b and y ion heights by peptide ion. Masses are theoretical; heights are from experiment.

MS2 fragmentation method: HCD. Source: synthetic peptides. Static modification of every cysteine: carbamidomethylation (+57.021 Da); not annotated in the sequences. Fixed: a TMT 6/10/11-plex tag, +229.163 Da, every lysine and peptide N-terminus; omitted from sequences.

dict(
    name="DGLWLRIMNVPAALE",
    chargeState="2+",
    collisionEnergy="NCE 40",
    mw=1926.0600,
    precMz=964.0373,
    ms2=[(148.060,0.15,"y1"),(261.145,0.16,"y2"),(345.197,0.36,"b1"),(402.219,0.16,"b2"),(403.219,0.04,"y4"),(500.271,0.09,"y5"),(515.303,0.34,"b3"),(542.329,0.04,"b7^2+"),(607.849,0.14,"b8^2+"),(664.871,1.00,"b9^2+"),(701.382,0.46,"b4"),(714.405,0.40,"b10^2+"),(762.932,0.44,"b11^2+"),(763.432,0.23,"y13^2+"),(798.450,0.50,"b12^2+"),(814.466,0.20,"b5"),(833.969,0.20,"b13^2+"),(1328.735,0.15,"b9"),(1412.772,0.06,"y12"),(1427.803,0.05,"b10"),(1582.877,0.08,"y14")]
)

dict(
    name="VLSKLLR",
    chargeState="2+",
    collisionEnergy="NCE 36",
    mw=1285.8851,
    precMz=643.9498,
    ms2=[(175.119,1.00,"y1"),(288.203,0.08,"y2"),(329.239,0.63,"b1"),(401.287,0.08,"y3"),(423.292,0.02,"y5^2+"),(442.323,0.22,"b2"),(443.810,0.12,"b4^2+"),(479.834,0.10,"y6^2+"),(500.352,0.29,"b5^2+"),(529.355,0.12,"b3"),(556.894,0.41,"b6^2+"),(758.545,0.08,"y4"),(845.577,0.31,"y5"),(886.613,0.17,"b4"),(958.661,0.83,"y6"),(999.697,0.31,"b5"),(1112.781,0.72,"b6")]
)

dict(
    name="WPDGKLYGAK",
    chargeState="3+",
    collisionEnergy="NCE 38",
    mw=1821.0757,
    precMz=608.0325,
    ms2=[(376.276,0.15,"y1"),(416.250,0.60,"b1"),(447.313,0.06,"y2"),(504.334,0.23,"y3"),(521.808,0.06,"b5^2+"),(569.373,0.02,"y6^2+"),(578.350,0.07,"b6^2+"),(597.884,0.84,"y7^2+"),(628.329,0.32,"b3"),(655.398,0.07,"y8^2+"),(659.882,0.05,"b7^2+"),(667.398,0.19,"y4"),(685.351,0.01,"b4"),(688.392,0.02,"b8^2+"),(703.924,1.00,"y9^2+"),(723.911,0.03,"b9^2+"),(780.482,0.08,"y5")]
)

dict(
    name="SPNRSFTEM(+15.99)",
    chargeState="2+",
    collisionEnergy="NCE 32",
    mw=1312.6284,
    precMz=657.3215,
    ms2=[(166.053,0.33,"y1"),(317.202,0.67,"b1"),(342.703,0.17,"b4^2+"),(574.799,1.00,"b8^2+"),(997.441,0.33,"y8")]
)